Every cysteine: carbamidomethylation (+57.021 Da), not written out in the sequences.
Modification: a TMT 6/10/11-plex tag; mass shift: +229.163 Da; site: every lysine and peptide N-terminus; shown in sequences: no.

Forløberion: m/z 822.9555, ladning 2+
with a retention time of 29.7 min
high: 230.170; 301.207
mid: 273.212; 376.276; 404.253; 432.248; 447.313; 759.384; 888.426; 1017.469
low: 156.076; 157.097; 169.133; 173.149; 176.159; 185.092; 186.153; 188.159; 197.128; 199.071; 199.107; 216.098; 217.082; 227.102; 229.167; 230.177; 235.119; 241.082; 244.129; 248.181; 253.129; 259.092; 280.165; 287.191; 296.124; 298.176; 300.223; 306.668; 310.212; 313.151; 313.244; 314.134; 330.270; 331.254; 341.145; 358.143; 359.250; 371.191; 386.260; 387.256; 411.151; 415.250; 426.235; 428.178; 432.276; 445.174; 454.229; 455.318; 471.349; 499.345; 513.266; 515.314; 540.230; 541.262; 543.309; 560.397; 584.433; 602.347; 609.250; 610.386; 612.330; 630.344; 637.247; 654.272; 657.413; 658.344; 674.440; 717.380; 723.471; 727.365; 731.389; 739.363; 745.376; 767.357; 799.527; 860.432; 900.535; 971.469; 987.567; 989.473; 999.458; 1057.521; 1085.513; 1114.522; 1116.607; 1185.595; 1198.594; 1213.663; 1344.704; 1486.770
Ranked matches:
1. AMPESPENIAK | confident
Modified residues: only the fixed ones; Elemental formula: C66[13C]8H123N15[15N]2O22S; Mass error: +0.4 ppm; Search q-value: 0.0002; Protein: Vacuolar protein sorting 13 homolog C (Vps13c, A0A8I5ZMR7); Position in protein: 2039-2049; Measured neutral mass: 1643.896 Da
What each peak is:
whole tag	230.17
a1	273.21
internal-PES-H2O	296.12
b1	301.21
internal-PES	314.13
internal-PEN	341.15
internal-MPE	358.14
y1-NH3	359.25
y1	376.28
a2	404.25
internal-SPEN	428.18
b2	432.25
internal-MPES	445.17
y2	447.31
internal-PENI	454.23
internal-PESPE	540.23
y3	560.40
a4	630.34
internal-PESPEN	654.27
y4-NH3	657.41
b4	658.34
y4	674.44
a5	717.38
b5-H2O	727.37
b5	745.38
y6	900.54
b7	971.47
y7	987.57
a8	1057.52
b8	1085.51
y8	1116.61
b9	1198.59
y9	1213.66
y10	1344.70

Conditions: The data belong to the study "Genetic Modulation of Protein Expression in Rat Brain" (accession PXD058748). Origin (species): Rattus norvegicus. Recorded for this sample: material: whole brain. Protease used: trypsin. Precursors were fragmented using HCD; instrument: Orbitrap Fusion.